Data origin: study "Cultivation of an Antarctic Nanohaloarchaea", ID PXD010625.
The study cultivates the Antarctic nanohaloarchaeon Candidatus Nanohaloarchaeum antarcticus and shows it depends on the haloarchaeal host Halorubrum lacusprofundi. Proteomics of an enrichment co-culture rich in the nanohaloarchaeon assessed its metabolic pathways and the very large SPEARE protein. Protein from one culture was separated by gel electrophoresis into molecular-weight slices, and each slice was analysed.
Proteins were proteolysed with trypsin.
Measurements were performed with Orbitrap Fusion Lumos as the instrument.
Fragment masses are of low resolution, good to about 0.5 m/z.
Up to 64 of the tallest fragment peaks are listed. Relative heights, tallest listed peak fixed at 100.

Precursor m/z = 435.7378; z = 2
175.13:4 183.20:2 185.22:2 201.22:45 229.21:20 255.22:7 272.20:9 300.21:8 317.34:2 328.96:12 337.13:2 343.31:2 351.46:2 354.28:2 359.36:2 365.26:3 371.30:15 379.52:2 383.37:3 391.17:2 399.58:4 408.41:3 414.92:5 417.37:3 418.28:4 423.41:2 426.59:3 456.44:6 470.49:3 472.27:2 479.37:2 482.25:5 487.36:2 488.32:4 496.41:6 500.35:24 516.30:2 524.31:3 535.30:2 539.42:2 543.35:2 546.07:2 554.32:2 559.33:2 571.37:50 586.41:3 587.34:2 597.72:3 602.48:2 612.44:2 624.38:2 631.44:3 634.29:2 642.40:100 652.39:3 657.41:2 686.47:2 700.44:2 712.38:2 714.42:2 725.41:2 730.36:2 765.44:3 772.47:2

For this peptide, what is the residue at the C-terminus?
Arginine (R)

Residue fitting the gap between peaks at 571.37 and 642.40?
A gap of 71.03 fits alanine (A), residue mass 71.04.

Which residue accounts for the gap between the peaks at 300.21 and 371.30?
Peak-to-peak difference 71.09; matches alanine (A), residue mass 71.04.

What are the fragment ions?
175.13: y1 | 500.35: y4 | 571.37: y5 | 642.40: y6 | 229.21: b2 | 300.21: b3 | 371.30: b4 | 255.22: y2-NH3 | 482.25: y4-H2O | 201.22: a2 | 272.20: y2 or a3

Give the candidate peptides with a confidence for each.
#1 DLAADLPR 99%